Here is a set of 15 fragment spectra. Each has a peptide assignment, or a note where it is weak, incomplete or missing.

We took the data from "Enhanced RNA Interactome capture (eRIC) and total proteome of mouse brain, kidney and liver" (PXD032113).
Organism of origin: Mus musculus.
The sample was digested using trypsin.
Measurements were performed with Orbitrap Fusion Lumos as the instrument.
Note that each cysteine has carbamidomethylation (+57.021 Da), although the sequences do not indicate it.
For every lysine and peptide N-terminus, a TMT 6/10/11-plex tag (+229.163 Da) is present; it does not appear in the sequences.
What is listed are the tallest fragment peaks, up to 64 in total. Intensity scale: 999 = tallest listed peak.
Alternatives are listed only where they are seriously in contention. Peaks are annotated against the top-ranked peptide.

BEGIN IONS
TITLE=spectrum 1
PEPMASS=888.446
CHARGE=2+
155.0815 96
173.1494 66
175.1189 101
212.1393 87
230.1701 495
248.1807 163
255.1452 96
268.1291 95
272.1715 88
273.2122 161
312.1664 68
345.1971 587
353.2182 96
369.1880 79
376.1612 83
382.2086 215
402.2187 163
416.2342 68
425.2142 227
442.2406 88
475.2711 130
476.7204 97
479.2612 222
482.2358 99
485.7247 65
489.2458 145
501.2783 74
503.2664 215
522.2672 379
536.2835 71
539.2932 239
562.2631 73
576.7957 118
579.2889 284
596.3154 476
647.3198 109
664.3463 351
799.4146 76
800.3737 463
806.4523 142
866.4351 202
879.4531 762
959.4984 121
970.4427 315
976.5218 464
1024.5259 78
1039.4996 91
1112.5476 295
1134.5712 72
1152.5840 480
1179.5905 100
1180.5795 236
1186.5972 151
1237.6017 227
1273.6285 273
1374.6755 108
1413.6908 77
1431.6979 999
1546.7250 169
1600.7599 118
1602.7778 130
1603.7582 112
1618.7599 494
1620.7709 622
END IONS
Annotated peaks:
175.12 → y1
272.17 → y2
442.24 → y4
539.29 → y5
596.32 → y6
806.45 → y8
976.52 → y10
1186.60 → y12
1273.63 → y13
1374.68 → y14
1431.70 → y15
345.20 → b1
402.22 → b2
503.27 → b3
647.32 → b5
800.37 → b6
970.44 → b8
485.72 → b8^2+
1180.58 → b10
1237.60 → b11
255.15 → y2-NH3
312.17 → y3-NH3
425.21 → y4-NH3
522.27 → y5-NH3
579.29 → y6-NH3
959.50 → y10-NH3
1112.55 → y11-NH3
1413.69 → y15-H2O
476.72 → b8-H2O^2+
475.27 → a3
1152.58 → a10
155.08 → int(GP)
268.13 → int(P(ox)GP)
230.17 → intact tag
Ranked matches: {"DGTSGH(ox)P(ox)GPIGPP(ox)GPR": "medium, 75%"}

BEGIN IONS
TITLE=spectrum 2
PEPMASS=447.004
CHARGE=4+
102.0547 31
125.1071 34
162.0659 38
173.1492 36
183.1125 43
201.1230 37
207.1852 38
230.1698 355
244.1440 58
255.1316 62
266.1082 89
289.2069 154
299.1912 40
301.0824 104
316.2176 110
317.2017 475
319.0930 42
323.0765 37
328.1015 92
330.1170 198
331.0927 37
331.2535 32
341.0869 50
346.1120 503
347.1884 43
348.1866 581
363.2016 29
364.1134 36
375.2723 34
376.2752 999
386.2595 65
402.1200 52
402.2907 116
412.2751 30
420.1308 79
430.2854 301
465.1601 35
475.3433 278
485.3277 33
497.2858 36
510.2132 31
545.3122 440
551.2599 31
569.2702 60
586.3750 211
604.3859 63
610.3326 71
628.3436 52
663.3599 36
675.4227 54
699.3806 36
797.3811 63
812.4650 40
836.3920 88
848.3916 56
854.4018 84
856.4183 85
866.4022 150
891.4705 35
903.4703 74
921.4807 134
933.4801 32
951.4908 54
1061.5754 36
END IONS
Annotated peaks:
376.28 → y1
475.34 → y2
628.34 → y3
699.38 → y4
812.47 → y5
317.20 → b1
430.29 → b2
545.31 → b3
610.33 → y3-H2O
412.28 → b2-H2O
289.21 → a1
402.29 → a2
183.11 → int(SI-H2O)
201.12 → int(SI)
230.17 → intact tag
Ranked matches: {"SLDLDSIIAEVK plus an aluminium ion in place of three protons (+23.958 Da), site not determined": "fairly high, 90%"}

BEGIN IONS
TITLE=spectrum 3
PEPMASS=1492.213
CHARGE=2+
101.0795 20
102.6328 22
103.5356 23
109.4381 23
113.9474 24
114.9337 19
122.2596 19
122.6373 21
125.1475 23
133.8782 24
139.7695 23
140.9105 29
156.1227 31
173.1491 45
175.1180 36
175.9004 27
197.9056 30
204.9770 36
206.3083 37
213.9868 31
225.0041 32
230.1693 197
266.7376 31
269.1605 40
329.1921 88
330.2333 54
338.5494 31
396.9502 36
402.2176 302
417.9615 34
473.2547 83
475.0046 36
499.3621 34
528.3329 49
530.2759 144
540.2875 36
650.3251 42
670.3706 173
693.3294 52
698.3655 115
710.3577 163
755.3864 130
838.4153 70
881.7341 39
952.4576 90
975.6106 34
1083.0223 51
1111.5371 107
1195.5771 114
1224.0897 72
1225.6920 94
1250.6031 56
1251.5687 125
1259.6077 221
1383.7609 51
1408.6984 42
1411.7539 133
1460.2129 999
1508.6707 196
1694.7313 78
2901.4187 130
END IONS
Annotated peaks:
175.12 → y1
329.19 → y3
402.22 → b2
473.25 → b3
530.28 → b4
698.37 → b6
755.39 → b7
1225.69 → b9
1411.75 → b11
540.29 → y5-CH4SO
710.36 → y7-CH4SO
838.42 → y9-CH4SO
952.46 → y10-CH4SO
1251.57 → y13-CH4SO
1508.67 → y16-CH4SO
1694.73 → y18-CH4SO
670.37 → a6
1383.76 → a11
1460.21 → prec-CH4SO^2+
528.33 → int(GP(ox)K)
230.17 → intact tag
Ranked matches: {"GDAGPAGP(ox)KGEP(ox)GSP(ox)GENGAP(ox)GQM(ox)GPR": "low, 40%"}

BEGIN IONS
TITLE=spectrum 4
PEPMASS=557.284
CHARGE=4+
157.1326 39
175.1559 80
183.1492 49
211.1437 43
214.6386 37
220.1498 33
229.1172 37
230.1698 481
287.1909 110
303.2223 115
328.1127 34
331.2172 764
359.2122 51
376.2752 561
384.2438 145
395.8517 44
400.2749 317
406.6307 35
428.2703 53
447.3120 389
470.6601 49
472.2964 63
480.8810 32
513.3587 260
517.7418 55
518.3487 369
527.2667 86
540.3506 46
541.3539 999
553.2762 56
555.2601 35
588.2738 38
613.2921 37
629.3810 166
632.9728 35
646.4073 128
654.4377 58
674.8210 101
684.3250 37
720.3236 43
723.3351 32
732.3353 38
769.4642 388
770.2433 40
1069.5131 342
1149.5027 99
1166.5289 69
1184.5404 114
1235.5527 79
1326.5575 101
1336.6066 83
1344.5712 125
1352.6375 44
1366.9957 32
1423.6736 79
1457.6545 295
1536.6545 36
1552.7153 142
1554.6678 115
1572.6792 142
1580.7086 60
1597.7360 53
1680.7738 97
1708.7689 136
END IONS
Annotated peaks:
376.28 → y1
447.31 → y2
518.35 → y3
646.41 → y4
1069.51 → y8
1184.54 → y9
1344.57 → y10
1457.65 → y11
1572.68 → y12
331.22 → b1
428.27 → b2
541.35 → b3
654.44 → b4
769.46 → b5
1580.71 → b12
1708.77 → b13
629.38 → y4-NH3
1166.53 → y9-H2O
1326.56 → y10-H2O
720.32 → y11-H2O^2+
1554.67 → y12-H2O
303.22 → a1
400.27 → a2
513.36 → a3
1552.72 → a12
1680.77 → a13
183.15 → int(PL-CO)
211.14 → int(PL)
229.12 → int(ID)
230.17 → intact tag
Ranked matches: {"TPLIDLCDGQAEQAAK with a calcium ion in place of two protons (+37.947 Da) (unlocalised)": "fairly high, 90%"}
Species: Mus musculus

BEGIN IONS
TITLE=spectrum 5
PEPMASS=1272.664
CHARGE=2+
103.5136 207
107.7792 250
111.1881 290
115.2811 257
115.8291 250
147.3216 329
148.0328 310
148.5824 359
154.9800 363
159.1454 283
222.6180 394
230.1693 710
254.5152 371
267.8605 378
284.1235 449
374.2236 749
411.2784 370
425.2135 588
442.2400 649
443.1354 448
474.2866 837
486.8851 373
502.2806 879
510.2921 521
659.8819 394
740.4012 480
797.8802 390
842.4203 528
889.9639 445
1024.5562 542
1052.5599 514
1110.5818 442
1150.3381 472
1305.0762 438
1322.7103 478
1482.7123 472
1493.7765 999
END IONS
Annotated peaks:
442.24 → y4
740.40 → y7
1322.71 → y13
374.22 → b2
502.28 → b3
842.42 → b7
1052.56 → b9
425.21 → y4-NH3
474.29 → a3
1024.56 → a9
284.12 → int(GP(ox)P(ox))
510.29 → int(P(ox)P(ox)GLI)
230.17 → intact tag
Ranked matches: {"GSQGP(ox)P(ox)GPIGP(ox)P(ox)GLIGEQGIP(ox)GPR": "very low, 35%"}

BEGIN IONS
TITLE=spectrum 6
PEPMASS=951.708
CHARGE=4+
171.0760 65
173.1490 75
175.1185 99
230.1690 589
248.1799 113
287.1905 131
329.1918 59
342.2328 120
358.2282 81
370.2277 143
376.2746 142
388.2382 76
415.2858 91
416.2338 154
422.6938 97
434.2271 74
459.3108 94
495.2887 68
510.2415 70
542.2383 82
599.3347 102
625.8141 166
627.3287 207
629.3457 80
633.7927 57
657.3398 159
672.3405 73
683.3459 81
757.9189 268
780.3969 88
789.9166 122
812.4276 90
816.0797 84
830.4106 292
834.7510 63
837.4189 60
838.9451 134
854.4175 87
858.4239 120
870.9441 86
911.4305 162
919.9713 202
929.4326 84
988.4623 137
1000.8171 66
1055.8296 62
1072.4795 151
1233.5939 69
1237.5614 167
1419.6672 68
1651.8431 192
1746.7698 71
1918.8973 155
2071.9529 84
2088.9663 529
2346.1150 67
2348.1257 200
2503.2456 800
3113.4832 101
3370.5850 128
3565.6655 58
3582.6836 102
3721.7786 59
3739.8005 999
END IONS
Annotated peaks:
175.12 → y1
329.19 → y3
683.35 → y7
780.40 → y8
837.42 → y9
625.81 → y13^2+
911.43 → y19^2+
1918.90 → y20
988.46 → y21^2+
2088.97 → y22
816.08 → y23^3+
2503.25 → y24
1000.82 → y30^3+
3113.48 → y31
3370.59 → y34
287.19 → b1
434.23 → b2
858.42 → b14^2+
1233.59 → y13-NH3
1419.67 → y15-NH3
2071.95 → y22-NH3
370.23 → b2-CH4SO
627.33 → b5-CH4SO
854.42 → b8-CH4SO
1237.56 → b12-CH4SO
1651.84 → b14-CH4SO
230.17 → intact tag
Ranked matches: {"GM(ox)P(ox)GSP(ox)GGPGNDGKP(ox)GPP(ox)GSQGESGRP(ox)GPP(ox)GPSGPR": "very low, 35%"}

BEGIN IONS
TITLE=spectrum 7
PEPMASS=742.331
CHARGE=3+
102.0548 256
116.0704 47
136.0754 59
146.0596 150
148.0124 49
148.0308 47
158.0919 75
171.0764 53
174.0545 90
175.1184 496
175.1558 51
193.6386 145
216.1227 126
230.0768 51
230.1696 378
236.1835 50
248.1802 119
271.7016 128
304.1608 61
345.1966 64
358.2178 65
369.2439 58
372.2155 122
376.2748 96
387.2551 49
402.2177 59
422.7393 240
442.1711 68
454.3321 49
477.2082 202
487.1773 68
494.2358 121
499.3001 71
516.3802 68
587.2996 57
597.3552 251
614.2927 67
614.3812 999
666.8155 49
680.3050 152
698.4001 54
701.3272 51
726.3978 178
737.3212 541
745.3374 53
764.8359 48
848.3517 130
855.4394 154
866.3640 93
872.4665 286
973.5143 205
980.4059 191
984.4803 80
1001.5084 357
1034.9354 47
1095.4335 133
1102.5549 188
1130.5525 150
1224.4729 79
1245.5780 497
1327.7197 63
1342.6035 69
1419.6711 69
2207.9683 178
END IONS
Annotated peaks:
175.12 → y1
304.16 → y2
494.24 → y3
680.31 → y5
737.32 → y6
866.36 → y7
980.41 → y8
1095.43 → y9
1224.47 → y10
193.64 → b1^2+
614.38 → b3
372.22 → b4^2+
872.47 → b5
1001.51 → b6
1130.55 → b7
1245.58 → b8
158.09 → y1-NH3
477.21 → y3-NH3
848.35 → y7-H2O
597.36 → b3-NH3
726.40 → b4-NH3
855.44 → b5-NH3
984.48 → b6-NH3
614.29 → b8-H2O^2+
1342.60 → b9-NH3
764.84 → b11-NH3^2+
973.51 → a6
1102.55 → a7
230.08 → int(DN)
102.05 → Imm-E
230.17 → intact tag
Ranked matches: {"RLDEEEEDNEGGEW(kyn)ER": "fairly high, 90%"}
Cleavages seen: 13 of 15 | Species: Mus musculus

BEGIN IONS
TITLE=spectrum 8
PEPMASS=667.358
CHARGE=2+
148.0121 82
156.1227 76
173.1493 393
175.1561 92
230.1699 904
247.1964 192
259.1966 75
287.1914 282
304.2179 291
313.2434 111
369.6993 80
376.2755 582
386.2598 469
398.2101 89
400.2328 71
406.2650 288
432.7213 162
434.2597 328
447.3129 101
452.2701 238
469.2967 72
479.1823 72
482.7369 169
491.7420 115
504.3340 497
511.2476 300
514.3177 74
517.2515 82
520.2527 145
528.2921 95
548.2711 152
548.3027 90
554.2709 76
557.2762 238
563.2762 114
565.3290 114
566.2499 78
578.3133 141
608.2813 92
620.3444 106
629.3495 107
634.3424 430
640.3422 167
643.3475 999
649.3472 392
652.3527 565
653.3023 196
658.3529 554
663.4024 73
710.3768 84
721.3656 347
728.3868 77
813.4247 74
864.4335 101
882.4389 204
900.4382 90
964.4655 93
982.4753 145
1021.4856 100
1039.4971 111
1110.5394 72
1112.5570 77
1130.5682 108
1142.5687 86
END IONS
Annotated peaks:
376.28 → y1
447.31 → y2
504.33 → y3
813.42 → y6
287.19 → b1
434.26 → b2
578.31 → b4
369.70 → y5-H2O^2+
398.21 → y6-H2O^2+
882.44 → y7-H2O
259.20 → a1
406.27 → a2
658.35 → prec-H2O^2+
230.17 → intact tag
Ranked matches: {"GFSGLDGAK + an aluminium ion in place of three protons (+23.958 Da) (site open)": "fairly high, 90%"}
Species: Mus musculus

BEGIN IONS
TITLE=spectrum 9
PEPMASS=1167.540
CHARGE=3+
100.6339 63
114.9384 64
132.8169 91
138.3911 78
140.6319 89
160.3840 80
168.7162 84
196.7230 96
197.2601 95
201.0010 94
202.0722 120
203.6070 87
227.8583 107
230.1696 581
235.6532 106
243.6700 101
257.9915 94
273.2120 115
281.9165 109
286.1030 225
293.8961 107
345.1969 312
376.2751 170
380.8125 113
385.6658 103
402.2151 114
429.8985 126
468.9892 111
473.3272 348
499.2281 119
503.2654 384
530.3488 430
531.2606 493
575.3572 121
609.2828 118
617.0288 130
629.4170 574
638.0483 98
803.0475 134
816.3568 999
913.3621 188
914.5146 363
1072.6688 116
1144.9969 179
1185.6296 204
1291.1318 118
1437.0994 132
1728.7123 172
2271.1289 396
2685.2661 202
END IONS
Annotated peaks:
376.28 → y1
473.33 → y2
530.35 → y3
629.42 → y4
914.51 → y7
1185.63 → y10
2271.13 → y21
2685.27 → y25
345.20 → b1
402.22 → b2
531.26 → b3
816.36 → b6
1728.71 → b15
503.27 → a3
286.10 → int(P(ox)GD)
230.17 → intact tag
Ranked matches: {"DGEP(ox)GDP(ox)GEDGRP(ox)GDTGPQGFP(ox)GTP(ox)GDVGPK": "very low, 35%"}

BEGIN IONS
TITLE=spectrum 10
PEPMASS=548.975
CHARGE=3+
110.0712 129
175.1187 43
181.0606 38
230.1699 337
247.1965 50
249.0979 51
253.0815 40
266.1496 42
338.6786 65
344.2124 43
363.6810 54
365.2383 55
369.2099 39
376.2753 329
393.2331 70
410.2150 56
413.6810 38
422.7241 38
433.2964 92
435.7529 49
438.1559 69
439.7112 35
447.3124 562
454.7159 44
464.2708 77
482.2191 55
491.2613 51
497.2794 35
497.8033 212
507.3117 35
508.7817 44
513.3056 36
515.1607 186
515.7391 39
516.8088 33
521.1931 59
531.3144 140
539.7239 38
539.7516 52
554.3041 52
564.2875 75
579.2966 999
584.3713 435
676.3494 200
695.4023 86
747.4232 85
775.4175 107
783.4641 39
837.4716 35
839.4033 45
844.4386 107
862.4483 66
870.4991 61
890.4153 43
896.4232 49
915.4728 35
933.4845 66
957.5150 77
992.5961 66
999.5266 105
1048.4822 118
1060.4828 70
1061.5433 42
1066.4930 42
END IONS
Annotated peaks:
376.28 → y1
447.31 → y2
584.37 → y3
783.46 → y5
870.50 → y6
435.75 → y6^2+
393.23 → b1
464.27 → b2
579.30 → b3
676.35 → b4
775.42 → b5
862.45 → b6
933.48 → b7
1061.54 → b8
695.40 → y4-NH3
844.44 → b6-H2O
915.47 → b7-H2O
365.24 → a1
747.42 → a5
110.07 → Imm-H
230.17 → intact tag
Ranked matches: {"YADPVSAQHAK": "high, 99%"}
Cleavages seen: 10 of 10 | Species: Mus musculus | Specificity: one end was not made by the enzyme

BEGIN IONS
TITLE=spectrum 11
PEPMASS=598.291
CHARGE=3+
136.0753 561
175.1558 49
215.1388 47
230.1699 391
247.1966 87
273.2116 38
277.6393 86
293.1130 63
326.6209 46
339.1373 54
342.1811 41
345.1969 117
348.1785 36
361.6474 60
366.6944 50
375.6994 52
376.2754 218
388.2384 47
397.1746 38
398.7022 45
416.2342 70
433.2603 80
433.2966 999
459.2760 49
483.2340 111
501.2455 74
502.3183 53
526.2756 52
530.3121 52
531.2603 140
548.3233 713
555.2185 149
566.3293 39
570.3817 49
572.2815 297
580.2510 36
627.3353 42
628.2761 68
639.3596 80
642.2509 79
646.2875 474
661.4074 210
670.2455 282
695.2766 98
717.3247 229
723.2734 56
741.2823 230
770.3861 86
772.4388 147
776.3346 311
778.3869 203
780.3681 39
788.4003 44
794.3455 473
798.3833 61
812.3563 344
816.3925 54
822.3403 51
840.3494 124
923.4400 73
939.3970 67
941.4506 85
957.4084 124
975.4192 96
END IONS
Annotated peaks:
376.28 → y1
433.30 → y2
548.32 → y3
661.41 → y4
345.20 → b1
416.23 → b2
555.22 → b3
670.25 → b4
741.28 → b5
840.35 → b6
530.31 → y3-H2O
772.44 → y5-H2O
723.27 → b5-H2O
822.34 → b6-H2O
388.24 → a2
642.25 → a4
812.36 → a6
293.11 → int(YE)
136.08 → Imm-Y
230.17 → intact tag
Ranked matches: {"DADDAVYELDGK with an aluminium ion in place of three protons (+23.958 Da); the site is not settled": "fairly high, 90%"}
Species: Mus musculus

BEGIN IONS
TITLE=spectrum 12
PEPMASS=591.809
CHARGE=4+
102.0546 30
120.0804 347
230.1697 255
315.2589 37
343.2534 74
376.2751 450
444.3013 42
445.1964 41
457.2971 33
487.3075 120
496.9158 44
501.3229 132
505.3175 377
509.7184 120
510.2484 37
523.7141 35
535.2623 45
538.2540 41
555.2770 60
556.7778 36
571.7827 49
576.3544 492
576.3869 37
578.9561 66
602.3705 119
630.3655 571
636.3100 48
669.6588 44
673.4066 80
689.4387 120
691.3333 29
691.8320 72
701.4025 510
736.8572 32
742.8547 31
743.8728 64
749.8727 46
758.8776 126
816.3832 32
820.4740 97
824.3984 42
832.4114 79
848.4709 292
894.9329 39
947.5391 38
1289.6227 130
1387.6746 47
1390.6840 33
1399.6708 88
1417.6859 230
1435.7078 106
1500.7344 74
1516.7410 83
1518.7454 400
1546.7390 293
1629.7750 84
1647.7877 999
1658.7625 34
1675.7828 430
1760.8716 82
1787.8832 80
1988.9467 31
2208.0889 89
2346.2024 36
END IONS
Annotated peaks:
376.28 → y1
505.32 → y2
576.35 → y3
689.44 → y4
571.78 → y8^2+
1289.62 → y9
1417.69 → y10
1516.74 → y11
758.88 → y11^2+
832.41 → y12^2+
343.25 → b1
444.30 → b2
501.32 → b3
630.37 → b4
701.40 → b5
848.47 → b6
947.54 → b7
1675.78 → b13
1988.95 → b16
487.31 → y2-H2O
636.31 → y9-H2O^2+
1399.67 → y10-H2O
749.87 → y11-H2O^2+
1658.76 → b13-NH3
315.26 → a1
602.37 → a4
673.41 → a5
820.47 → a6
1647.79 → a13
102.05 → Imm-E
120.08 → Imm-F
230.17 → intact tag
Ranked matches: {"ITGEAFVQFASQELAEK plus a calcium ion in place of two protons (+37.947 Da), site not determined": "fairly high, 90%"}
Species: Mus musculus

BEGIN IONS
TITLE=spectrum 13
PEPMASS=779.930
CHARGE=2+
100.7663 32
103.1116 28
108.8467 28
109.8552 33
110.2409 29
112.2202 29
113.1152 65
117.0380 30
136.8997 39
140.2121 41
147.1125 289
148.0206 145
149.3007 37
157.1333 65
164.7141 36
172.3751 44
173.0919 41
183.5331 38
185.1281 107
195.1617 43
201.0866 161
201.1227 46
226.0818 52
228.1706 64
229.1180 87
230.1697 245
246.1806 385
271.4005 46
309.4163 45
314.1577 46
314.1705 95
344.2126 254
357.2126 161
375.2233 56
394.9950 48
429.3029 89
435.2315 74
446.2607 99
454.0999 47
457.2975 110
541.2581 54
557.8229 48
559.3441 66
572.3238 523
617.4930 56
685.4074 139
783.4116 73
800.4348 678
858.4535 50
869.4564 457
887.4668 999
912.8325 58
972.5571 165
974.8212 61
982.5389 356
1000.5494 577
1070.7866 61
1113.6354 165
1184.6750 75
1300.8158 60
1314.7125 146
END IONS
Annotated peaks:
344.21 → b1
457.30 → b2
572.32 → b3
685.41 → b4
800.43 → b5
887.47 → b6
1000.55 → b7
1113.64 → b8
1184.68 → b9
229.12 → y2-NH3
783.41 → b5-NH3
869.46 → b6-H2O
982.54 → b7-H2O
429.30 → a2
972.56 → a7
157.13 → int(IA-CO)
173.09 → int(AE-CO)
185.13 → int(IA)
201.09 → int(AE)
201.12 → int(SI)
314.17 → int(IAE)
230.17 → intact tag
Ranked matches: {"NLDLDSIIAEVQ": "high, 99%"}
Cleavages seen: 9 of 11 | Species: Mus musculus | Specificity: one end was not made by the enzyme

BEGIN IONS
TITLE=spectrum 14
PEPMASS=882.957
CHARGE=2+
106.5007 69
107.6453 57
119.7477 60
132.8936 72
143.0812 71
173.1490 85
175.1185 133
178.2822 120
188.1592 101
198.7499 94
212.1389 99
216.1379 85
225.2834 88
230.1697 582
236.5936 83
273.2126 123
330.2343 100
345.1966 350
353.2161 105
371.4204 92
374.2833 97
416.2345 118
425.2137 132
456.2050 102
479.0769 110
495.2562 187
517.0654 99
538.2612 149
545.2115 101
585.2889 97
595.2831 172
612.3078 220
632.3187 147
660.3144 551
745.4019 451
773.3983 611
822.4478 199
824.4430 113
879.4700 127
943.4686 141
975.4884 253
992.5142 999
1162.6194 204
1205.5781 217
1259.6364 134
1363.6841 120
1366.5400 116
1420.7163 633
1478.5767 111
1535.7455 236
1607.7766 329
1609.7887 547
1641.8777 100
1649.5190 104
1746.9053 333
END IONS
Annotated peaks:
175.12 → y1
612.31 → y6
822.45 → y8
879.47 → y9
992.51 → y10
1162.62 → y12
1363.68 → y14
1420.72 → y15
345.20 → b1
660.31 → b5
773.40 → b6
943.47 → b8
425.21 → y4-NH3
538.26 → y5-NH3
595.28 → y6-NH3
975.49 → y10-NH3
1259.64 → y13-NH3
632.32 → a5
745.40 → a6
230.17 → intact tag
Ranked matches: {"DGSNGIP(ox)GPIGP(ox)P(ox)GPR": "low, 60%", "DGSNGIP(ox)GPIGPP(ox)GP(ox)R": "very low, 5%"}

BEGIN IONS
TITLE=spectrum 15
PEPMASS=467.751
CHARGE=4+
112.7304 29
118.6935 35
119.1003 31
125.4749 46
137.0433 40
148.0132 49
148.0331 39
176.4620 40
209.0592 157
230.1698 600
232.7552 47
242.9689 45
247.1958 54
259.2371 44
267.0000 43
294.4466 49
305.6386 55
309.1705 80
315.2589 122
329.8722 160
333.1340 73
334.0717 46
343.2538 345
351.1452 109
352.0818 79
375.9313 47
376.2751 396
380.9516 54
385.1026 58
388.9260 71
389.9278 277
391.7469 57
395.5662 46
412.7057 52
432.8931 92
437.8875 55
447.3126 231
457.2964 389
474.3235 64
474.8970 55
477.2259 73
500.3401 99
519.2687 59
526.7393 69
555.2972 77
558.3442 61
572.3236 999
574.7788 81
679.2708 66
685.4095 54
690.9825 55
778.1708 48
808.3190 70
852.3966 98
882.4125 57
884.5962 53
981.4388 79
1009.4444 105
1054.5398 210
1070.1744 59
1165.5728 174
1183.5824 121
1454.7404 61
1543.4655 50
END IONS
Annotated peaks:
376.28 → y1
447.31 → y2
1183.58 → y8
343.25 → b1
457.30 → b2
572.32 → b3
685.41 → b4
852.40 → b5
981.44 → b6
558.34 → y3-NH3
555.30 → b3-NH3
315.26 → a1
230.17 → intact tag
Ranked matches: {"LNDLEEALQQAK with a calcium ion in place of two protons (+37.947 Da) (unlocalised)": "fairly high, 90%"}
Species: Homo sapiens